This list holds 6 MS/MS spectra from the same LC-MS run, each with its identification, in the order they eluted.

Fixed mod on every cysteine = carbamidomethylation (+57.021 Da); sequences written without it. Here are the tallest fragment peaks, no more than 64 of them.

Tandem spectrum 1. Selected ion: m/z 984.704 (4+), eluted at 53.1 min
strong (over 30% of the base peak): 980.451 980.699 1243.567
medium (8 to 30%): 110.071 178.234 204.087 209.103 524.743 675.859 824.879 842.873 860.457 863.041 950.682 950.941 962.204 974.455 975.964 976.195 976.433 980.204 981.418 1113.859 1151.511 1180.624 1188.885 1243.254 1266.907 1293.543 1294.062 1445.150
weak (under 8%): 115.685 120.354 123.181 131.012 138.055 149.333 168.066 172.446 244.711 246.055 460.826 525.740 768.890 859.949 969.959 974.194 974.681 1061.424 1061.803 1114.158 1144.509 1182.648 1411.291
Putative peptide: HAYLIRPSQFHGEQCNFSDKEVEDCVSNRPCR
Match confidence: 90%
Assignments: 524.743 y8++ | 824.879 y13++ | 1293.543 y21++ | 1188.885 y29+++ | 1243.254 y30+++ +Y | 1266.907 y31+++ +A | 209.103 b2 +HA | 675.859 b11++ | 768.890 b13++ +GE | 969.959 b16++ +QCN | 1144.509 b19++ +FSD | 980.204 parent-H2O++++ | 980.451 parent-NH3++++ | 110.071 imm. H | 980.699 parent-NH3++++ iso1

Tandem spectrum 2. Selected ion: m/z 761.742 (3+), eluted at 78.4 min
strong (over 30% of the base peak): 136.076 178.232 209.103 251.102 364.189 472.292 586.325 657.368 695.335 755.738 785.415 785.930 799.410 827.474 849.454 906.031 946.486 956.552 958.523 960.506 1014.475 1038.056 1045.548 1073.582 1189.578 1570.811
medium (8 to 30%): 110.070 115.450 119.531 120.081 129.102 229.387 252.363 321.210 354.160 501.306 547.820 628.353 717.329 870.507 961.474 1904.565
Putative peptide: HAYTIKPALVGWFGHELSTR
Match confidence: 90%
Assignments: 799.410 y7 | 946.486 y8 +F | 1189.578 y10 +GW | 785.415 y14++ | 849.454 y15++ +K | 1038.056 y18++ +YTI | 1073.582 y19++ +A | 209.103 b2 +HA | 547.820 b10++ | 354.160 b3-H2O | 755.738 parent-H2O+++ | 110.070 imm. H | 120.081 imm. F | 136.076 imm. Y

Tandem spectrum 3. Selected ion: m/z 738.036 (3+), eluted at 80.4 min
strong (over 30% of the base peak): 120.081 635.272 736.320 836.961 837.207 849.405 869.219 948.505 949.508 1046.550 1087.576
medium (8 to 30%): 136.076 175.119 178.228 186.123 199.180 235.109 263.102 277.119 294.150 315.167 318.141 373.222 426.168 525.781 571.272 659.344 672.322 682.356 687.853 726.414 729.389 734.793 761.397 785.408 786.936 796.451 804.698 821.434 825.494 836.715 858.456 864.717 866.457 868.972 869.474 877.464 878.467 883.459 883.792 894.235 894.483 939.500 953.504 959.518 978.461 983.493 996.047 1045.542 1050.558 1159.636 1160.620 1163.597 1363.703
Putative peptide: IKENIQVFDFELTPEDM(ox)K
Match confidence: 90%
Assignments: 294.150 y2 +M(ox)K | 635.272 y5 +PED | 318.141 y5++ | 736.320 y6 +T | 849.405 y7 +L | 978.461 y8 +E | 726.414 b6 | 825.494 b7 +V | 1087.576 b9 +FD | 1363.703 b11 +FE | 682.356 b11++ | 277.119 y2-NH3 | 571.272 y5-CH4SO | 672.322 y6-CH4SO | 785.408 y7-CH4SO | 120.081 imm. F

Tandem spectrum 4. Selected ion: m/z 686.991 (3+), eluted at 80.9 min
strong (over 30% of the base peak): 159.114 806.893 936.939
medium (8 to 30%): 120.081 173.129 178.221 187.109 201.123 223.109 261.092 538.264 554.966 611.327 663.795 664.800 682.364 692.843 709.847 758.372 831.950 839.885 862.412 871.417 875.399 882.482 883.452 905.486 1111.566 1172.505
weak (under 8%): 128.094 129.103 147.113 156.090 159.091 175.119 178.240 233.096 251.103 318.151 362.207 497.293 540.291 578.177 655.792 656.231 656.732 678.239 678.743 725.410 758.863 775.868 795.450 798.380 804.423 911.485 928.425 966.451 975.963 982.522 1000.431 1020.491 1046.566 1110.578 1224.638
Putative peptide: SVMEPMCLEAWLDGHRK
Match confidence: 99%
Assignments: 147.113 y1 +K | 497.293 y4 +GHR | 725.410 y6 +LD | 911.485 y7 +W | 982.522 y8 +A | 1111.566 y9 +E | 1224.638 y10 +L | 692.843 y11++ +C | 758.372 y12++ +M | 806.893 y13++ +P | 871.417 y14++ +E | 936.939 y15++ +M | 187.109 b2 +SV | 318.151 b3 +M | 129.103 y1-H2O | 798.380 y13-NH3++ | 862.412 y14-H2O++ | 928.425 y15-NH3++ | 159.114 a2 | 233.096 int. ME-CO | 261.092 int. ME | 159.091 imm. W

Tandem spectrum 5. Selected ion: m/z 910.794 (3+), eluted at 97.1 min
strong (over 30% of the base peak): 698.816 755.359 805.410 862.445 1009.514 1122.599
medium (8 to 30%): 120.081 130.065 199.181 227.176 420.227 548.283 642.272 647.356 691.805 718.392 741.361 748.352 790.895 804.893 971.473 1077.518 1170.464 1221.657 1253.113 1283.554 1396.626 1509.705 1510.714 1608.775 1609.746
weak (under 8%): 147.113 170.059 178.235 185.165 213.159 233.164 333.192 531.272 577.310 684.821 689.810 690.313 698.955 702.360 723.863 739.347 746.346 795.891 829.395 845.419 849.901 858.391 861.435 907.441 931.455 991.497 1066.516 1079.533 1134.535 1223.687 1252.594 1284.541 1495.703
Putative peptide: ILGDM(ox)RPGDYFDLVLFGSAVQSWK
Match confidence: 99%
Assignments: 147.113 y1 +K | 333.192 y2 +W | 420.227 y3 +S | 548.283 y4 +Q | 647.356 y5 +V | 718.392 y6 +A | 862.445 y8 +GS | 1009.514 y9 +F | 1122.599 y10 +L | 1221.657 y11 +V | 1252.594 y22++ | 227.176 b2 +IL | 702.360 b6 | 971.473 b9 +PGD | 1134.535 b10 +Y | 1396.626 b12 +FD | 698.816 b12++ | 1509.705 b13 +L | 755.359 b13++ | 1608.775 b14 +V | 804.893 b14++ | 861.435 b15++ +L | 845.419 y8-NH3 | 991.497 y9-H2O | 689.810 b12-H2O++ | 690.313 b12-NH3++ | 746.346 b13-H2O++ | 795.891 b14-H2O++ | 199.181 a2 | 185.165 int. LV-CO | 213.159 int. LV | 120.081 imm. F | 1510.714 b13 iso1

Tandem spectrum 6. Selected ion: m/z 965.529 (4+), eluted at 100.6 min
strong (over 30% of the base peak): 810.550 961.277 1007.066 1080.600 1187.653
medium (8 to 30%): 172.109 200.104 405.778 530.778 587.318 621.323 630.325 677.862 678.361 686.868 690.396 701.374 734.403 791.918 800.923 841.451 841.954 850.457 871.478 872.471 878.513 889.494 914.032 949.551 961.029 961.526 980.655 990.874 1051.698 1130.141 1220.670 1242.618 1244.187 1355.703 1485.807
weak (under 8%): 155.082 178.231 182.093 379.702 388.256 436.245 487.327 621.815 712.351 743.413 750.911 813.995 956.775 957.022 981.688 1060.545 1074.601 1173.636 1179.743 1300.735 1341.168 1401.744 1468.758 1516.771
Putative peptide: QAPQTIHLPSGEILDVFDAAERYQQAGLPLIVLAGK
Match confidence: 99%
Assignments: 388.256 y4 | 487.327 y5 +V | 810.550 y8 +PLI | 405.778 y8++ | 980.655 y10 +GL | 1051.698 y11 +A | 1179.743 y12 +Q | 813.995 y15++ +RYQ | 878.513 y16++ +E | 914.032 y17++ +A | 949.551 y18++ +A | 1007.066 y19++ +D | 1080.600 y20++ +F | 1130.141 y21++ +V | 1187.653 y22++ +D | 1244.187 y23++ +L | 1300.735 y24++ +I | 990.874 y28+++ | 1220.670 y34+++ | 200.104 b2 +QA | 889.494 b8 | 630.325 b12++ | 686.868 b13++ +I | 1485.807 b14 +L | 743.413 b14++ | 800.923 b15++ +D | 850.457 b16++ +V | 182.093 b2-H2O | 379.702 b7-H2O++ | 871.478 b8-H2O | 872.471 b8-NH3 | 436.245 b8-H2O++ | 1242.618 b12-NH3 | 621.815 b12-NH3++ | 1355.703 b13-NH3 | 677.862 b13-H2O++ | 678.361 b13-NH3++ | 734.403 b14-H2O++ | 791.918 b15-H2O++ | 841.451 b16-H2O++ | 841.954 b16-NH3++ | 1516.771 b28-NH3++ | 172.109 a2 | 961.029 parent-H2O++++ | 961.277 parent-NH3++++ | 690.396 int. PQTIHL | 961.526 parent-NH3++++ iso1

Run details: The digesting enzyme was trypsin. Which instrument and fragmentation? Orbitrap Fusion Lumos and HCD.